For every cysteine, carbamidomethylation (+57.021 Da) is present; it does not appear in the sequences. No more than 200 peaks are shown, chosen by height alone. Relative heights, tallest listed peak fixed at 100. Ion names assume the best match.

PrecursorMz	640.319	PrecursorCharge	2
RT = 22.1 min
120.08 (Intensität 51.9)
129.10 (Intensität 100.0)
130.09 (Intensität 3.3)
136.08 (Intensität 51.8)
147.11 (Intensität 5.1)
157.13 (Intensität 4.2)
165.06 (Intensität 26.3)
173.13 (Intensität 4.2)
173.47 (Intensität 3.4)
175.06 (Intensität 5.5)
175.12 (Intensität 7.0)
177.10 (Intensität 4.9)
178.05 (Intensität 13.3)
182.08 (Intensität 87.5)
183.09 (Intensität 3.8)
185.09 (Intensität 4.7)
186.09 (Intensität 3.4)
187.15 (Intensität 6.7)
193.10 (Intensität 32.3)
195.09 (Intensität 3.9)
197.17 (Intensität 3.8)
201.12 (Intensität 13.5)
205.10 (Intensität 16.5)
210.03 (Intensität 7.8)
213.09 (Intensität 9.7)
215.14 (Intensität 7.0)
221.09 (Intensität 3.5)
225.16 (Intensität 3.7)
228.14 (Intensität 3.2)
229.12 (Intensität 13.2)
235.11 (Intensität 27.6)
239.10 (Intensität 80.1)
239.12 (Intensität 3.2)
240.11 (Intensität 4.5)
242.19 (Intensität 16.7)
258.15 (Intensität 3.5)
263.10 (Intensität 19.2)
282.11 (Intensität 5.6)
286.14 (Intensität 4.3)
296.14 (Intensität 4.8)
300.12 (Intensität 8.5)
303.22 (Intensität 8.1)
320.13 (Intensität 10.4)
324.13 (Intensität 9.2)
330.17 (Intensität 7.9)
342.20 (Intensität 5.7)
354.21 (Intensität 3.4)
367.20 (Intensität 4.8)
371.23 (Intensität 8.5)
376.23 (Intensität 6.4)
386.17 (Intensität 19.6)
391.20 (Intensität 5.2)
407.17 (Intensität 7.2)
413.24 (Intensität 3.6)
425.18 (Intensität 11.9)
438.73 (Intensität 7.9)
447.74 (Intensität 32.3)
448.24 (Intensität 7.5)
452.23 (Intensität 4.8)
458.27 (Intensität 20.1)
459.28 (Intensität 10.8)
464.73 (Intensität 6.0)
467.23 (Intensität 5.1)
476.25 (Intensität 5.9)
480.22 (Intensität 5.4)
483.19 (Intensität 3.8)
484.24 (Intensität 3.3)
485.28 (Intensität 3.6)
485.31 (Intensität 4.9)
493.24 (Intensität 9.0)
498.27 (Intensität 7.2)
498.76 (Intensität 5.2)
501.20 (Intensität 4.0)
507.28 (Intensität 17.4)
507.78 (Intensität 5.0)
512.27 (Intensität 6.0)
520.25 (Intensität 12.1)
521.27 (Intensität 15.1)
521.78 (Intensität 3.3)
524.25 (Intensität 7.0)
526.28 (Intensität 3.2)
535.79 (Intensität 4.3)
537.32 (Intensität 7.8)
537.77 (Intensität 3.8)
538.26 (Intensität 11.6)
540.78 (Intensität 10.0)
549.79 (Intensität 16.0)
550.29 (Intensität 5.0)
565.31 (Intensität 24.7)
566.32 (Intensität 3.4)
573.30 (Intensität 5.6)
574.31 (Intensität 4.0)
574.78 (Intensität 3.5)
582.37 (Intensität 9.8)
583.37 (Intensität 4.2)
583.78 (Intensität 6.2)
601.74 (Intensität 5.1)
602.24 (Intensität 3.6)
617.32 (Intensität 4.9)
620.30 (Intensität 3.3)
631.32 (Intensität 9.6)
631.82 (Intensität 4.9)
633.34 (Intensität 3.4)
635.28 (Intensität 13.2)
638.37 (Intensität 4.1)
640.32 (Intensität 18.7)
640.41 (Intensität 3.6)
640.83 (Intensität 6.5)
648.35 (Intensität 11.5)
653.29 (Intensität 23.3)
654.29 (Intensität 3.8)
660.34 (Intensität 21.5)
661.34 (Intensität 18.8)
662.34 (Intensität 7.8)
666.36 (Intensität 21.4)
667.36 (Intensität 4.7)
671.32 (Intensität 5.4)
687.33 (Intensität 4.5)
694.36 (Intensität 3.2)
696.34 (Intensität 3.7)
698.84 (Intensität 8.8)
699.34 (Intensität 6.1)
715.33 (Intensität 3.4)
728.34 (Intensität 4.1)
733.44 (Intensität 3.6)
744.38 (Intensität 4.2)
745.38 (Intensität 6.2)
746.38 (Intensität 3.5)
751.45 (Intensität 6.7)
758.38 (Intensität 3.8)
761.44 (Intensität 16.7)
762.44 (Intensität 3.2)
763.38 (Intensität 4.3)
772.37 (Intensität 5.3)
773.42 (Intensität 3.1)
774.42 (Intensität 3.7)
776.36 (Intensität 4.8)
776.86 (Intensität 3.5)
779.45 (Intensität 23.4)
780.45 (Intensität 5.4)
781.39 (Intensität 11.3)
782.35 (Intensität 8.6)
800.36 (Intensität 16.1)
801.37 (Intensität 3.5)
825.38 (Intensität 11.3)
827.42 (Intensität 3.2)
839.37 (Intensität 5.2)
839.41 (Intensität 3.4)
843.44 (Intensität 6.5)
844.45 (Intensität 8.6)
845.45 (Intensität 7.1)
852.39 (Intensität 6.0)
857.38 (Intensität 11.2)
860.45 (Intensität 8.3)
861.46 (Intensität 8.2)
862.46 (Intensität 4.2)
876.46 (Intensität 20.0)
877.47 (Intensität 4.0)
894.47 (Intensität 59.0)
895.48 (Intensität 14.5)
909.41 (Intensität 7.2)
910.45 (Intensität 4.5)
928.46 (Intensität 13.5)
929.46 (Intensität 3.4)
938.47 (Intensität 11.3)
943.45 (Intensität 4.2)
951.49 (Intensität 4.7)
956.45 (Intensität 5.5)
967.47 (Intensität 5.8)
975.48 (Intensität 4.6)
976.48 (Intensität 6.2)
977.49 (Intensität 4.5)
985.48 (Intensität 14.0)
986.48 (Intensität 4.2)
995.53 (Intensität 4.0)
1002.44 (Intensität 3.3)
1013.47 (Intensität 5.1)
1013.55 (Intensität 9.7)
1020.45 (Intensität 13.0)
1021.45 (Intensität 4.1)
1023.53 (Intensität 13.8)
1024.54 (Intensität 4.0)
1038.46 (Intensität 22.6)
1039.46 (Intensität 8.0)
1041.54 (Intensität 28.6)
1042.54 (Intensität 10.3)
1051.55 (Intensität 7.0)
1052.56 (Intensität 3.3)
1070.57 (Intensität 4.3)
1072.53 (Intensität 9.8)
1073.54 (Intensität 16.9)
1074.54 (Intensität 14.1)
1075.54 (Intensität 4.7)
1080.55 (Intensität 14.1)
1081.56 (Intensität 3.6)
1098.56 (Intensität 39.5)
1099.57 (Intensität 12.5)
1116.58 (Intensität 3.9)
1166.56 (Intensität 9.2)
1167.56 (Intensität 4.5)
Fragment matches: 182.08 -> y1 +Y | 239.10 -> y2 +G | 386.17 -> y3 +F | 501.20 -> y4 +D | 715.33 -> y6 +TI | 852.39 -> y7 +H | 909.41 -> y8 +G | 1038.46 -> y9 +E | 1166.56 -> y10 +K | 583.78 -> y10^2+ | 242.19 -> b2 +LK | 371.23 -> b3 +E | 565.31 -> b5 +GH | 666.36 -> b6 +T | 779.45 -> b7 +I | 894.47 -> b8 +D | 447.74 -> b8^2+ | 1041.54 -> b9 +F | 521.27 -> b9^2+ | 1098.56 -> b10 +G | 549.79 -> b10^2+ | 221.09 -> y2-H2O | 483.19 -> y4-H2O | 1020.45 -> y9-H2O | 574.78 -> y10-H2O^2+ | 225.16 -> b2-NH3 | 648.35 -> b6-H2O | 761.44 -> b7-H2O | 876.46 -> b8-H2O | 438.73 -> b8-H2O^2+ | 1023.53 -> b9-H2O | 512.27 -> b9-H2O^2+ | 1080.55 -> b10-H2O | 540.78 -> b10-H2O^2+ | 537.32 -> a5 | 638.37 -> a6 | 751.45 -> a7 | 1013.55 -> a9 | 1070.57 -> a10 | 631.32 -> precursor-H2O^2+ | 640.32 -> precursor^2+ | 177.10 -> internal FG-CO | 187.15 -> internal TI-CO | 195.09 -> internal GH | 201.12 -> internal ID-CO | 205.10 -> internal FG | 215.14 -> internal TI | 229.12 -> internal ID | 235.11 -> internal DF-CO | 239.12 -> internal HT | 258.15 -> internal KE | 263.10 -> internal DF | 296.14 -> internal GHT | 320.13 -> internal DFG | 324.13 -> internal EGH | 330.17 -> internal TID | 425.18 -> internal EGHT | 452.23 -> internal KEGH | 467.23 -> internal HTID | 120.08 -> F immonium | 136.08 -> Y immonium | 183.09 -> y1 isotope | 240.11 -> y2 isotope | 448.24 -> b8^2+ isotope | 521.78 -> b9^2+ isotope | 550.29 -> b10^2+ isotope | 566.32 -> b5 isotope | 631.82 -> precursor-H2O^2+ isotope | 640.83 -> precursor^2+ isotope | 667.36 -> b6 isotope | 762.44 -> b7-H2O isotope | 780.45 -> b7 isotope | 877.47 -> b8-H2O isotope | 895.48 -> b8 isotope | 1021.45 -> y9-H2O isotope | 1024.54 -> b9-H2O isotope | 1039.46 -> y9 isotope | 1042.54 -> b9 isotope | 1081.56 -> b10-H2O isotope | 1099.57 -> b10 isotope | 1167.56 -> y10 isotope
Likeliest peptide: LKEGHTIDFGY
Estimated confidence: 0.99
Monoisotopic mass: 1278.6245 Da
Intensity explained: 54%
Source protein: Large ribosomal subunit protein uL23 (rplW, Q1Q136)
Protein positions: 83-93
Protein's organism: Kuenenia stuttgartiensis
Neutral mass: 1278.623 Da
Cleavage: one end was not made by the enzyme

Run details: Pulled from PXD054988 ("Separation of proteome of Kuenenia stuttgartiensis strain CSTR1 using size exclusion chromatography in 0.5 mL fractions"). In terms of species, the sample is from Candidatus Kuenenia stuttgartensis. Experimental condition: run type: fraction series; strain: CSTR1; material: cell extract; extract: size exclusion fraction F3 (0.5 mL); fraction: F3. The digestion used trypsin. Instrument = Orbitrap Fusion; fragmentation = HCD.